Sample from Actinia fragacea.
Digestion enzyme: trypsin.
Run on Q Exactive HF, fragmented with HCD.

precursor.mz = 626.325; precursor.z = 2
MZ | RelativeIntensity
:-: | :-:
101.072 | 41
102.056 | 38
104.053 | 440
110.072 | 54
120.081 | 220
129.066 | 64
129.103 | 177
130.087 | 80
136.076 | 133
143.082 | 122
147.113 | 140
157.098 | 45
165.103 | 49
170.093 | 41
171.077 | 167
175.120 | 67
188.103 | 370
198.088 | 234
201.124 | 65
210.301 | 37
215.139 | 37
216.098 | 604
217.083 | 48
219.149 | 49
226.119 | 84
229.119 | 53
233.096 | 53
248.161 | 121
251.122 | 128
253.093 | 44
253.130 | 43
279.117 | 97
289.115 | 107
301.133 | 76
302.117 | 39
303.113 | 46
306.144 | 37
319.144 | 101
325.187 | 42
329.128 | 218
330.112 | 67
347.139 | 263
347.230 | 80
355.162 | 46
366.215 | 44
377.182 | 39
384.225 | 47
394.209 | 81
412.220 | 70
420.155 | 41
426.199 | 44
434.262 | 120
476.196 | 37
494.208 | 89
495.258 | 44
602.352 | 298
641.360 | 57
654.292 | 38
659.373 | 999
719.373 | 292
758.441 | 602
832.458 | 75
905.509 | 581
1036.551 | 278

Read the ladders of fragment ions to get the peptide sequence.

The precursor ion (m/z 626.325, charge 2+) has a neutral mass of 1250.635 Da.

The y series is read from the C-terminus and starts from water plus a proton (19.018):
y1 147.113: +128.095 = K
y2 248.161: +101.048 = T
y3 347.230: +99.069 = V
y4 434.262: +87.032 = S
y6 602.352: +168.090 = possibly A + P (order not shown)
y7 659.373: +57.021 = G
y8 758.441: +99.068 = V
y9 905.509: +147.068 = F
y10 1036.551: +131.042 = M
From the final y ion to the whole peptide (MH+): 215.09 = possibly N + T, or Q + S (order not shown)

b-ion series, N-terminus onward, starting at 1.007 (a proton):
b2 216.098: +215.091 = possibly N + T, or Q + S (order not shown)
b3 347.139: +131.041 = M
b4 494.208: +147.069 = F

The steps fix [215.091 Da]MFVG[168.090 Da]SVTK, where a mass stands for residues that they leave open.

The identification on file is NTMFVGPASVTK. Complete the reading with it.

215.091 = NT (calculated 215.091)
168.090 = PA (calculated 168.090)
The whole peptide comes to 1250.633 Da, against 1250.635 measured.

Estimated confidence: confident
Fragment annotation:
104.053: imm(M)
120.081: imm(F)
129.103: y1-H2O
130.087: y1-NH3
147.113: y1
157.098: int(VG)
188.103: a2
198.088: b2-H2O
201.124: int(VT)
216.098: b2
226.119: int(GPA)
233.096: int(TM)
248.161: y2
251.122: int(MF-CO)
279.117: int(MF)
319.144: a3
325.187: int(VGPA)
329.128: b3-H2O
330.112: b3-NH3
347.139: b3
347.230: y3
434.262: y4
476.196: b4-H2O
494.208: b4
602.352: y6
641.360: y7-H2O
659.373: y7
758.441: y8
905.509: y9
1036.551: y10